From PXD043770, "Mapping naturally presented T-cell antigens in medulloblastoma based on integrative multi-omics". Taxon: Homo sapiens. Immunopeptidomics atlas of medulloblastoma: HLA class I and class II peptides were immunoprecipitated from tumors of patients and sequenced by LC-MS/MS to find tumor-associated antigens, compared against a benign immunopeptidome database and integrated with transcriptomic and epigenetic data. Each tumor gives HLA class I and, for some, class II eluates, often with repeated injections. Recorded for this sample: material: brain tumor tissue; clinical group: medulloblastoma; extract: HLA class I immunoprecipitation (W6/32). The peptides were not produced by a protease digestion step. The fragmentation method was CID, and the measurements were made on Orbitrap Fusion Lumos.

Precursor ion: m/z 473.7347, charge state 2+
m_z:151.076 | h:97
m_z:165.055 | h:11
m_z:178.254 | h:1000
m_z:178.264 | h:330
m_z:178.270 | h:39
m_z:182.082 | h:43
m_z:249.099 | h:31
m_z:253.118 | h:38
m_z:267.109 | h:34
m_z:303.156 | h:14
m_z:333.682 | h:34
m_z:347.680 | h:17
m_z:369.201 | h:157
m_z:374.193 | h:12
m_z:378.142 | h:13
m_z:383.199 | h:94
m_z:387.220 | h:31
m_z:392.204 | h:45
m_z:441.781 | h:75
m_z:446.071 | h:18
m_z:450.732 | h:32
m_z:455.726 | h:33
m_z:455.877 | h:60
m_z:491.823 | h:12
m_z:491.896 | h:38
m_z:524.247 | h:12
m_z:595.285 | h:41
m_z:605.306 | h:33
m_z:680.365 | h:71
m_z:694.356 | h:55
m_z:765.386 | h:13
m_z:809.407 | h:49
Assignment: HEEKVAAY (99%)
Calculated monoisotopic mass: 945.4556 Da; Mass error: -0.8 ppm; Share of listed intensity explained: 21%; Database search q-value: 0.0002; Species: Homo sapiens; Measured neutral mass: 945.455 Da
Assignments: 182.08 is y1+ | 253.12 is y2+ | 680.37 is y6+ | 809.41 is y7+ | 267.11 is b2+ | 524.25 is b4+ | 694.36 is b6+ | 347.68 is b6++ | 765.39 is b7+ | 383.20 is b7++ | 249.10 is b2-H2O+ | 378.14 is b3-H2O+ | 605.31 is b5-H2O+ | 303.16 is b5-H2O++ | 374.19 is b7-H2O++